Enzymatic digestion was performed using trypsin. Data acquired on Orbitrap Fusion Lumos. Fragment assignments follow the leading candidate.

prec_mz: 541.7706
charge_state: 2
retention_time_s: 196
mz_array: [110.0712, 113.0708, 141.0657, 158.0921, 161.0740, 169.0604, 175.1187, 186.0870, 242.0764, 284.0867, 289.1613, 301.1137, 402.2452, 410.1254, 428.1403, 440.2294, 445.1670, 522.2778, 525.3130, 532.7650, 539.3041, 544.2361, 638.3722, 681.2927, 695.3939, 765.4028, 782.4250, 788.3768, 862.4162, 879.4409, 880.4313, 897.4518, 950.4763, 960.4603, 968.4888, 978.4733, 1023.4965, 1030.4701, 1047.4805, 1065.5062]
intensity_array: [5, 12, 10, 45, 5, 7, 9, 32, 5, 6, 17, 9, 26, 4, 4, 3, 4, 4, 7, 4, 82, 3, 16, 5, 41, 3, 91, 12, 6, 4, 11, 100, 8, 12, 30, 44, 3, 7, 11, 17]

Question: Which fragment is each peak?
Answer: y8 at 897.45; y7 at 782.43; y4 at 539.30; a2 at 158.09; y6 at 695.39; b2 at 186.09; y9 at 968.49; y3 at 402.25; y2 at 289.16; y5 at 638.37; y8-NH3 at 880.43; y1 at 175.12; b3 at 301.11; y9-H2O at 950.48; b2-NH3 at 169.06; b3-NH3 at 284.09; b7 at 681.29; immonium H at 110.07; y4-NH3 at 522.28; y8-H2O at 879.44; parent-H2O 2+ at 532.77; b5 at 445.17; b5-NH3 at 428.14; y7-NH3 at 765.40; b6 at 544.24; y8-H2O 2+ at 440.23

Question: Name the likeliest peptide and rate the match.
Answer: NADSGVHLNR
Confidence: 99%
Runners-up: none close

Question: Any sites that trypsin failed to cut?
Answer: Missed sites: 0.

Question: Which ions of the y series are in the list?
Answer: y1, y2, y3, y4, y5, y6, y7, y8 and y9.

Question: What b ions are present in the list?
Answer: b2, b3, b5, b6 and b7.

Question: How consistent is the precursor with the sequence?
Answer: The calculated m/z is 541.7705, so the error is +0.2 ppm.